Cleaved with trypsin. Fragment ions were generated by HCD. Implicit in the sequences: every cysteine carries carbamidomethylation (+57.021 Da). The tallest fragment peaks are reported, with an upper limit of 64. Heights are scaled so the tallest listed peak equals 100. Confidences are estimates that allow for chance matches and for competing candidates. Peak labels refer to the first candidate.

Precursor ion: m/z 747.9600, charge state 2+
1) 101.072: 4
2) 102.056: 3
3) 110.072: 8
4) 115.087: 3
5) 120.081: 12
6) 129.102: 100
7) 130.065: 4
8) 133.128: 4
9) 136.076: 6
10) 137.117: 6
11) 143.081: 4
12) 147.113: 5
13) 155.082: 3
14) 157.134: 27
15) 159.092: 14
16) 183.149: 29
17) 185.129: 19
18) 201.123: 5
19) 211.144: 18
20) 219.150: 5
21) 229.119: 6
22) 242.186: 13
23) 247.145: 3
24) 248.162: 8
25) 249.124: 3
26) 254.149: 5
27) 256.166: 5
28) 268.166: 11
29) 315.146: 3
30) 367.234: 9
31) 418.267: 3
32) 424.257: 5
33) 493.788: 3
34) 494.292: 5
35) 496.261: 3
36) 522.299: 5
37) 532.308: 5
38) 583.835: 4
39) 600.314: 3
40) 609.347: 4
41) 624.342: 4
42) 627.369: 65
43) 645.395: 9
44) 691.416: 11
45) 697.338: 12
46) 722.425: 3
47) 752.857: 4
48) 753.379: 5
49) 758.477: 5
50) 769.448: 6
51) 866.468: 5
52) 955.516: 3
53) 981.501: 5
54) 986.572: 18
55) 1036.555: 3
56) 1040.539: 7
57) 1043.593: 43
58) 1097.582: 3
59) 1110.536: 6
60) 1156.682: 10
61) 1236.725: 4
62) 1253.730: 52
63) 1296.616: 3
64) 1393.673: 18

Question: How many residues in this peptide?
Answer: Residue count: 14.

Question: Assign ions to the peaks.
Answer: 147.113 [y1 +K]; 248.162 [y2 +T]; 418.267 [y4 +GL]; 532.308 [y5 +N]; 645.395 [y6 +L]; 758.477 [y7 +L]; 986.572 [y9 +PM]; 493.788 [y9^2+]; 1043.593 [y10 +G]; 522.299 [y10^2+]; 1156.682 [y11 +L]; 1253.730 [y12 +P]; 627.369 [y12^2+]; 691.416 [y13^2+ +K]; 242.186 [b2 +IK]; 129.102 [y1-H2O]; 268.166 [PLG internal]; 496.261 [PLGPM internal]; 609.347 [PLGPML internal]

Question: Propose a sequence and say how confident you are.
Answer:
1) IKPLGPMLLNGLTK [99%]